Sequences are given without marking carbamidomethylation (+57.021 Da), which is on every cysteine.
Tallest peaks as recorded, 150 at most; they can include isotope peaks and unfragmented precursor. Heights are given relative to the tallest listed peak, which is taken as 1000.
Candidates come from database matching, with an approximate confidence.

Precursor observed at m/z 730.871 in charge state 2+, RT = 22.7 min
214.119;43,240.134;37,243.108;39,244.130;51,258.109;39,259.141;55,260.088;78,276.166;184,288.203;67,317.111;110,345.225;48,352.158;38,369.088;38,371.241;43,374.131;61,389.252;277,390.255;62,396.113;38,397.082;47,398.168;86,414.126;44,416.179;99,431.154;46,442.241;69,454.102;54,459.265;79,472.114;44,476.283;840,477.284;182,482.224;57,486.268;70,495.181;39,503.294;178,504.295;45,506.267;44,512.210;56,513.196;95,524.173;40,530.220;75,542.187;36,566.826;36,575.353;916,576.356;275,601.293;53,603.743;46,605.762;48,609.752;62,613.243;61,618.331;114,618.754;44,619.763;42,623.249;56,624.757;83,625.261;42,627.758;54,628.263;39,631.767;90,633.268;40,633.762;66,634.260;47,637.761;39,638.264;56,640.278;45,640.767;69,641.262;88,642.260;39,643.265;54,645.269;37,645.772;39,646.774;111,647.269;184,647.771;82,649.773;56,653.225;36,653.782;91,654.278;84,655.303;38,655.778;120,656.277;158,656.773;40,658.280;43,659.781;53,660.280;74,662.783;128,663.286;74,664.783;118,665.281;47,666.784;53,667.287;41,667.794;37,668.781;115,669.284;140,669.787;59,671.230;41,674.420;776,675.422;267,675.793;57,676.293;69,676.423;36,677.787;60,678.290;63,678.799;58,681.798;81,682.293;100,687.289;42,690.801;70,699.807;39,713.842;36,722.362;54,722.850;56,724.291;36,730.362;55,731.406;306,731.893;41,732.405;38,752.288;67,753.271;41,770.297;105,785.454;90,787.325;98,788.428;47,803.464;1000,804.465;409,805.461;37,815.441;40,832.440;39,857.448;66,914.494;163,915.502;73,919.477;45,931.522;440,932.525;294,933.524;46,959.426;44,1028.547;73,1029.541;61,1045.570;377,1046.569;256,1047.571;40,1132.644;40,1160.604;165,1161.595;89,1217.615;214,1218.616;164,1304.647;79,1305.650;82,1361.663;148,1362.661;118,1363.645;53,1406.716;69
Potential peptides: {"VGSGDNQEVVSLTR": 0.99}
Modified residues: none | Theoretical neutral mass: 1459.7267 Da | Explained intensity: 57% | Bonds covered: 11 of 13 | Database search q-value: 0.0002 | Protein match: Hemocytin (LOC113515727, A0ABM3N1K1) | Residues: 1293-1306 | Taxon: Galleria mellonella | Order not shown by the fragments: G4-D5, T13-R14
Annotation:
y7: 803.464
y5: 575.353
y4: 476.283
y6: 674.420
y8: 931.522
y7 13C: 804.465
y9: 1045.570
y8 13C: 932.525
y3: 389.252
y5 13C: 576.356
y6 13C: 675.422
y9 13C: 1046.569
y11: 1217.615
y2: 276.166
y4 13C: 477.284
y11 13C: 1218.616
y8-NH3: 914.494
y13: 1361.663
y13 13C: 1362.661
int. GSGD: 317.111
b8-NH3: 770.297
b5: 416.179
b8: 787.325
b6-NH3: 513.196
y7-H2O: 785.454
b5-H2O: 398.168
y12 13C: 1305.650
y12: 1304.647
int. SGD: 260.088
b6: 530.220
y9-NH3: 1028.547
y8-NH3 13C: 915.502
y3 13C: 390.255
int. SGDN: 374.131
b6-H2O: 512.210
y2-NH3: 259.141
precursor-NH3^2+: 722.362
b3: 244.130
y8 13C2: 933.524
y3-H2O: 371.241
b7: 658.280
y9 13C2: 1047.571
int. QE: 258.109
int. NQ: 243.108
y6 13C2: 676.423

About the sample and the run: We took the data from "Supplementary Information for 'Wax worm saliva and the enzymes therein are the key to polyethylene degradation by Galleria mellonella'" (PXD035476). organism=Galleria mellonella. The study asks whether wax worm (Galleria mellonella larva) saliva and its enzymes oxidize and depolymerize polyethylene. Saliva proteins were profiled by shotgun proteomics, and fractions from size exclusion and ion exchange chromatography were analysed to narrow down candidate oxidases. The sample: material: saliva; time: larva; medium: beeswax. The proteins had been digested by trypsin. The instrument was Q Exactive HF.